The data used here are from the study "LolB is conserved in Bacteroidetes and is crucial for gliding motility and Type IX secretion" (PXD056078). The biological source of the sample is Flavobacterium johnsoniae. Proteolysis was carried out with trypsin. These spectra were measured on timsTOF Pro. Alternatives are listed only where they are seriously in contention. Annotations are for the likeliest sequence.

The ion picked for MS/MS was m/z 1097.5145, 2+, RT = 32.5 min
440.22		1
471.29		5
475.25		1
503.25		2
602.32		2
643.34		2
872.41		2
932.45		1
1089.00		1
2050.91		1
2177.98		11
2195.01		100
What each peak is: {"y4": 471.29, "y6": 643.34, "b6": 503.25, "b7": 602.32, "b10": 932.45, "a6": 475.25, "parent-NH3 2+": 1089.00}
Top candidate: SSGTGIVNTDIDYNNGDPNIK
Estimated confidence: 0.90
Chemical formula: C91H144N26O37
Precursor mass error: -1.9 ppm
Cleavages seen: 5 of 20
From protein: Outer membrane receptor for ferrienterochelin and colicins (SAMN05444388_103236, A0A1M5KW87)
Residues: 323-343
Order not shown by the fragments: S1-I6, N8-D10, I11-N15, G16-D17, P18-K21